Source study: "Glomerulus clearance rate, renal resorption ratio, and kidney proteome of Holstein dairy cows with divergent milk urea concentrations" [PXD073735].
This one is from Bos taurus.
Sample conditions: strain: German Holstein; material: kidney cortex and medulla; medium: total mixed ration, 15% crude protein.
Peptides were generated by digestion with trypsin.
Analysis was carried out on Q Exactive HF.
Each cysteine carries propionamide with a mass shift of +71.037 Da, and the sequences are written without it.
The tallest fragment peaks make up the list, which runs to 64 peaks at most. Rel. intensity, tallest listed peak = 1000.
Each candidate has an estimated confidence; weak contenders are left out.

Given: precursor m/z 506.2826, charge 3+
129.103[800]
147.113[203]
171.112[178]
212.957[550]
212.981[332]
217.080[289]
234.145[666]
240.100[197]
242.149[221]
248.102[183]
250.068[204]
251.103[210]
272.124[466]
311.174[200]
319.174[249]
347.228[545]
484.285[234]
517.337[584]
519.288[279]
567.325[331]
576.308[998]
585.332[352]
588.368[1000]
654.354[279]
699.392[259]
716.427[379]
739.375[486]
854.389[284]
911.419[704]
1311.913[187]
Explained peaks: 147.11 y1 +K, 234.15 y2 +S, 347.23 y3 +I, 517.34 y5 +AV, 588.37 y6 +A, 716.43 y7 +Q, 484.29 b5, 585.33 b6 +T, 129.10 y1-18, 699.39 y7-17, 567.33 b6-18, 654.35 b7-18, 171.11 internal GI, 217.08 internal SE, 242.15 internal AAV
Sequences that fit:
* KQGGITSEQAAVISK, 0.99
Mods: none
Chemical formula: C64H113N19O23
Theoretical neutral mass: 1515.8257 Da
Mass error: +0.2 ppm
Share of listed intensity explained: 53%
Bonds covered: 8 of 14
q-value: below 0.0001
Protein match: COMM domain-containing protein 1 (COMMD1, Q2M2T5)
Location: 81-95
Species: Bos taurus
Probably co-isolated: VGDYGSLSGR, 2+, precursor 505.75. Ions: 272.12 b3, 319.17 y3, 519.29 y5, 576.31 y6, 739.38 y7, 911.42 y9